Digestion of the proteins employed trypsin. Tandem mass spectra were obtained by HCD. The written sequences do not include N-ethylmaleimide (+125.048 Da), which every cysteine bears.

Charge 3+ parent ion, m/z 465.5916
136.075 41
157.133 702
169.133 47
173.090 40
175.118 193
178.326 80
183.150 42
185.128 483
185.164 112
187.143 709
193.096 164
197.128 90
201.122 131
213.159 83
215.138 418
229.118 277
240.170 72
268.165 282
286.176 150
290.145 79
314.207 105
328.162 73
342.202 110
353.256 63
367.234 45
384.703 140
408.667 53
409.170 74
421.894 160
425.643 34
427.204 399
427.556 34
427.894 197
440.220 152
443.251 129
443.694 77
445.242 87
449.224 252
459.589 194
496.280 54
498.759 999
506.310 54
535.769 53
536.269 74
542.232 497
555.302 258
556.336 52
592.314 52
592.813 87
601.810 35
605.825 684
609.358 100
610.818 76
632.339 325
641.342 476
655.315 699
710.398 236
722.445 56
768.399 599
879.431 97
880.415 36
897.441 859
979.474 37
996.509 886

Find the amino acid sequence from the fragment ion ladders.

Given a precursor m/z of 465.5916 and a charge of 3+, the neutral mass equals 1393.753 Da.

In the y series, reading runs from the C-terminus and begins at water plus a proton (19.018):
y1 175.118: +156.100 = R
y2 290.145: +115.027 = perhaps D
y3 427.204: +137.059 = H
y4 542.232: +115.028 = D
y5 655.315: +113.083 = L/I
y6 768.399: +113.084 = L/I
y7 897.441: +129.042 = E
y8 996.509: +99.068 = V
Remaining mass between the last y ion and MH+: 398.25 = an open gap

b ions: N-terminus first, starting mass one proton (1.007):
b2 185.128: +184.121 = a gap (could be A + L/I, in either order)
b3 286.176: +101.048 = T

Joining the ladders at b 286.176 and y 996.509: 113.08 = L/I

These steps get as far as <gap 184.121>TLVELLDH<gap 115.027>R, leaving the gaps open. L is written for L/I.

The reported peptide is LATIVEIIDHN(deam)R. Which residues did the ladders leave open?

184.121: LA, 184.121 by calculation
115.027: N(deam), 115.027 by calculation
The whole peptide comes to 1393.757 Da, against 1393.753 measured.

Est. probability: 0.99
Interpreted peaks: 175.118 (y(1)), 290.145 (y(2)), 427.204 (y(3)), 542.232 (y(4)), 655.315 (y(5)), 328.162 (y(5)++), 768.399 (y(6)), 384.703 (y(6)++), 897.441 (y(7)), 449.224 (y(7)++), 996.509 (y(8)), 498.759 (y(8)++), 555.302 (y(9)++), 605.825 (y(10)++), 641.342 (y(11)++), 427.894 (y(11)+++), 185.128 (b(2)), 286.176 (b(3)), 879.431 (y(7)-H2O), 880.415 (y(7)-NH3), 440.220 (y(7)-H2O++), 979.474 (y(8)-NH3), 632.339 (y(11)-H2O++), 268.165 (b(3)-H2O), 609.358 (b(6)-H2O), 722.445 (b(7)-H2O), 157.133 (a(2)), 459.589 (prec-H2O+++), 173.090 (internal AT), 185.164 (internal IV-CO), 187.143 (internal TI-CO), 197.128 (internal TI-H2O), 201.122 (internal VE-CO), 213.159 (internal IV), 215.138 (internal TI), 229.118 (internal VE), 314.207 (internal TIV), 342.202 (internal IVE), 443.251 (internal TIVE)